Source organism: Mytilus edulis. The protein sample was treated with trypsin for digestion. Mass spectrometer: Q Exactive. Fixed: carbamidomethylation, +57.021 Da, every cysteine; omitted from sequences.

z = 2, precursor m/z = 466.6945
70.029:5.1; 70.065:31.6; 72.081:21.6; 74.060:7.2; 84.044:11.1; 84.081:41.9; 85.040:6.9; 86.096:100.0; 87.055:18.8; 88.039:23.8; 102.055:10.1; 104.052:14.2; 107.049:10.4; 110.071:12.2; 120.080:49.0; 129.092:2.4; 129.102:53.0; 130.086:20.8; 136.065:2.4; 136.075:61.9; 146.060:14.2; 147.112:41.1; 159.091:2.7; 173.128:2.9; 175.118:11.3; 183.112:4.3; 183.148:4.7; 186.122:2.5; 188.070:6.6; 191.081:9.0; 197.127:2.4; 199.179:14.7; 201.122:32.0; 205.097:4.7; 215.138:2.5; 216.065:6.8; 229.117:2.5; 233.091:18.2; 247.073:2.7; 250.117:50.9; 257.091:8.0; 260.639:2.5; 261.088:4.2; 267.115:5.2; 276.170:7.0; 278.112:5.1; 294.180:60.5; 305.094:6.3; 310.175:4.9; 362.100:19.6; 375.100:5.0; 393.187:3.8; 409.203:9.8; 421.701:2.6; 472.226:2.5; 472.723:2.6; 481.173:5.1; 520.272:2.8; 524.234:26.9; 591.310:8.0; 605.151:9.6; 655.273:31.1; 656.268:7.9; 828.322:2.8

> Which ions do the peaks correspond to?
84.081 (imm. K-NH3), 87.055 (a1), 88.039 (imm. D), 104.052 (imm. M), 120.080 (imm. F), 129.102 (y1-H2O), 130.086 (y1-NH3), 136.075 (imm. Y), 147.112 (y1), 247.073 (internal MD), 250.117 (a2), 261.088 (b2-NH3), 276.170 (y2-H2O), 278.112 (b2), 294.180 (y2), 362.100 (internal MDD), 409.203 (y3), 524.234 (y4), 655.273 (y5)

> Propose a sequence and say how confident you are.
NYMDDFK 99%